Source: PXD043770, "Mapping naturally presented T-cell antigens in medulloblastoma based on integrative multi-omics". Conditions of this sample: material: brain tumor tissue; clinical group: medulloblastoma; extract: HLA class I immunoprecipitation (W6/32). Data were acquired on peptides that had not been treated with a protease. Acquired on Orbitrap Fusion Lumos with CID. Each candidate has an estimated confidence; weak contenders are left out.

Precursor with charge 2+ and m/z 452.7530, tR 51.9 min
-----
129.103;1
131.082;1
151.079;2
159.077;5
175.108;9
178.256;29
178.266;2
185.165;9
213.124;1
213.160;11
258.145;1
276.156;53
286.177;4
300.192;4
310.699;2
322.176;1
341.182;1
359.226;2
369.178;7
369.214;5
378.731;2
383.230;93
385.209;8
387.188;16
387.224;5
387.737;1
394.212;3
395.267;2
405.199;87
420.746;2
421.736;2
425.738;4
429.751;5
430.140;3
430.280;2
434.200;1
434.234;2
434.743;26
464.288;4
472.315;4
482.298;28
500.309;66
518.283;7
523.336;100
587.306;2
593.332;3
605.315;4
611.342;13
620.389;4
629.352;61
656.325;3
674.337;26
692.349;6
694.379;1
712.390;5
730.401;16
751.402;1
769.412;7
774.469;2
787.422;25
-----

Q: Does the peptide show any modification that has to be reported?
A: Modifications to report: none.

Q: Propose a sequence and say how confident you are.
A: VLSSIETGV
Assignment confidence: firm, 99%
Other candidates: none close

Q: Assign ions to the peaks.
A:
175.108 → y2
276.156 → y3
405.199 → y4
518.283 → y5
605.315 → y6
692.349 → y7
213.160 → b2
300.192 → b3
387.224 → b4
500.309 → b5
629.352 → b6
730.401 → b7
787.422 → b8
258.145 → y3-H2O
387.188 → y4-H2O
587.306 → y6-H2O
674.337 → y7-H2O
369.214 → b4-H2O
482.298 → b5-H2O
611.342 → b6-H2O
712.390 → b7-H2O
769.412 → b8-H2O
185.165 → a2
472.315 → a5
131.082 → int(TG-CO)
159.077 → int(TG)

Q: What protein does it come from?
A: Tight junction protein 1 (TJP1, Q07157), residues 1646 to 1654.

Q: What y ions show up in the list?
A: y2, y3, y4, y5, y6 and y7.